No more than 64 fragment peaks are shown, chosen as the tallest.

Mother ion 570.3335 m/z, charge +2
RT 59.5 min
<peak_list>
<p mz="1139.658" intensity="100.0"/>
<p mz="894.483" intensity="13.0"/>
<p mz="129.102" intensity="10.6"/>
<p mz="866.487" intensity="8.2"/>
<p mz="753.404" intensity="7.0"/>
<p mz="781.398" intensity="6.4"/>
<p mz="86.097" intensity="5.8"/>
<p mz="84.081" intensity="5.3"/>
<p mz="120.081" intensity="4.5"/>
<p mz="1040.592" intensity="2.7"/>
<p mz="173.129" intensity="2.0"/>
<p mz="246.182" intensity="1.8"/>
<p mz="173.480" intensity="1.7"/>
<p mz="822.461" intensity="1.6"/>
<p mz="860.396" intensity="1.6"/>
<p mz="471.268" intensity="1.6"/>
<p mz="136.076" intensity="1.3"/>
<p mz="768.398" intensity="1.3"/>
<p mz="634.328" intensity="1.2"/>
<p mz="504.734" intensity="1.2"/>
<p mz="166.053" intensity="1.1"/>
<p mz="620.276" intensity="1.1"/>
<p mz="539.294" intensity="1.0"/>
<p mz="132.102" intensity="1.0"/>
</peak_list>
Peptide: SLNRYFIKV
ID confidence: 99%
Also possible: none in contention
Mods: none | Chemical formula: C54H86N14O13 | Theoretical neutral mass: 1138.6499 Da | Share of listed intensity explained: 86% | Bonds covered: 4 of 8 | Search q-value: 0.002 | Neutral mass: 1138.652 Da
Fragment matches:
y2 +KV: 246.18
b4: 471.27
b5 +Y: 634.33
b6 +F: 781.40
b7 +I: 894.48
a2: 173.13
a6: 753.40
a7: 866.49
precursor: 1139.66
immonium K-17: 84.08
immonium L/I: 86.10
immonium F: 120.08
immonium Y: 136.08

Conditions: The sample is from Homo sapiens. Digestion protocol: none (no protease). Instrument of acquisition: Orbitrap Fusion.